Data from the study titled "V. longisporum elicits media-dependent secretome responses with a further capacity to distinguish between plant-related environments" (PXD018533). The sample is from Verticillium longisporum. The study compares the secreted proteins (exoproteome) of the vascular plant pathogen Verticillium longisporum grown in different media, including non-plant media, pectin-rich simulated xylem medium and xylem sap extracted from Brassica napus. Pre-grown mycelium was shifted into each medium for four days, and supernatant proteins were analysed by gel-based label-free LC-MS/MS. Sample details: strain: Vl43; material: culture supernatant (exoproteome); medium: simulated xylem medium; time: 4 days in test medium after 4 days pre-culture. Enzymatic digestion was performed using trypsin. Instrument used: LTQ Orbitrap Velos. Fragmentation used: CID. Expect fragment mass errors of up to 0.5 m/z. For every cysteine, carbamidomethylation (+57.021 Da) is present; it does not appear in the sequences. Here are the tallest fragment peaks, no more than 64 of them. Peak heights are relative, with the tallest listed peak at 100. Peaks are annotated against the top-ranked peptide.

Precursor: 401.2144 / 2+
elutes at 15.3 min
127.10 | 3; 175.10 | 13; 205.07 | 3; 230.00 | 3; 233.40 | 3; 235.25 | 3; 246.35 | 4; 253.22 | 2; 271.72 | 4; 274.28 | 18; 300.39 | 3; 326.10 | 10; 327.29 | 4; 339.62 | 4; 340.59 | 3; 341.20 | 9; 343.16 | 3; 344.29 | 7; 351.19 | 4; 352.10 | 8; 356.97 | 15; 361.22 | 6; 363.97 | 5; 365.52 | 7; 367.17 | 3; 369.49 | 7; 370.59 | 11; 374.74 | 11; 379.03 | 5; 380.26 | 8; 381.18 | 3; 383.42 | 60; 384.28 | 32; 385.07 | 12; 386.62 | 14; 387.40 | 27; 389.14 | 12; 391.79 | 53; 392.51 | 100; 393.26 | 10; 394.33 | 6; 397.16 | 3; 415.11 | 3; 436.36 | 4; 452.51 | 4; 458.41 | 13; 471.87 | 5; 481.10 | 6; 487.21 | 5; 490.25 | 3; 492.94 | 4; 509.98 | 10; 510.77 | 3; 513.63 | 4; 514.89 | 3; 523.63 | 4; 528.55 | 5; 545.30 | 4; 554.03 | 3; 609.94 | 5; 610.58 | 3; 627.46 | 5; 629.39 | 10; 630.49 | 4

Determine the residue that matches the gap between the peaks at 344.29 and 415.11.
The residue matching the gap of 70.82 is alanine (A), residue mass 71.04.

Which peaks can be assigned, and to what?
ion	m/z
y1	175.10
y2	274.28
y3	387.40
y4	458.41
y6	629.39
b4	344.29
b5	415.11
b7	627.46
b4-H2O	326.10
b5-H2O	397.16
precursor-H2O^2	392.51
y6 isotope	630.49

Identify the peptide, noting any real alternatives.
GDGNAIVR
Confidence: 0.99
Not ruled out: none

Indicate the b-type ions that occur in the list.
b4, b5 and b7.